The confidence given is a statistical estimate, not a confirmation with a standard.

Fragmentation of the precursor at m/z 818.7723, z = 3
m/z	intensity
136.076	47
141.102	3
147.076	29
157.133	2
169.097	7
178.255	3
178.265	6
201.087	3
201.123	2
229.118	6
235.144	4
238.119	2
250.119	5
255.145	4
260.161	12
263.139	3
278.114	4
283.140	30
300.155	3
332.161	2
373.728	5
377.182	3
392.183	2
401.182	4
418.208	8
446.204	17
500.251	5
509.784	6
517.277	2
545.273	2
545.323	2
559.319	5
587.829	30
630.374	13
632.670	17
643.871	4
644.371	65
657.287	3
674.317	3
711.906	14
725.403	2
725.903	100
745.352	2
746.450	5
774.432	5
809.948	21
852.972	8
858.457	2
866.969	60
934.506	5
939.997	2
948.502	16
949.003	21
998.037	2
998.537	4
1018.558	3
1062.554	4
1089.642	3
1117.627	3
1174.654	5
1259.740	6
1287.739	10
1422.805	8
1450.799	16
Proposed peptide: [+304.2071]-GRLDSGQVGLYPANYVEAIQ (0.99)
Formula: C103[13C]7H173N27[15N]2O34
Precursor error: +3.1 ppm
Cleavages seen: 14 of 19
Protein match: Protein kinase C and casein kinase substrate in neurons protein 2 (Pacsin2, Q9WVE8)
Precursor neutral mass: 2453.295 Da
Order taken from the database: G1-D4, S5-Q7
Explained peaks: 725.90 [b11++], 644.37 [b10++], 866.97 [b14++], 136.08 [Y immonium], 283.14 [int(PAN)], 587.83 [b9++], 147.08 [y1], 949.00 [b15++ iso1], 809.95 [b13++], 446.20 [int(YPAN)], 1450.80 [b11], 948.50 [b15++], 260.16 [y2], 1287.74 [b10], 1422.81 [a11], 169.10 [int(PA)], 1259.74 [a10], 229.12 [int(LD)], 509.78 [b7++], 746.45 [b4], 774.43 [b12++], 1174.65 [b9], 250.12 [int(NY-CO)], 373.73 [b4++], 235.14 [int(YV-CO)], 1062.55 [b17++], 998.54 [b16++ iso1], 278.11 [int(NY)], 674.32 [int(PANYVE)], 263.14 [int(YV)], 1117.63 [b8], 141.10 [int(PA-CO)], 1018.56 [b7], 300.16 [int(VEA)], 1089.64 [a8], 377.18 [int(NYV)], 201.09 [int(EA)], 545.27 [int(PANYV)], 858.46 [b14-NH3++], 998.04 [b16++], 940.00 [b15-NH3++], 201.12 [int(LD-CO)], 392.18 [int(YVE)], 332.16 [int(YPA)]

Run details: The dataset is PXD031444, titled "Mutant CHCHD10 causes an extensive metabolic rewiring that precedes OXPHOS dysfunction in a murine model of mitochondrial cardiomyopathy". This sample is of Mus musculus origin. Experimental condition: material: heart. Digestion enzyme: trypsin. The instrument was Orbitrap Fusion Lumos, and the fragmentation method was HCD.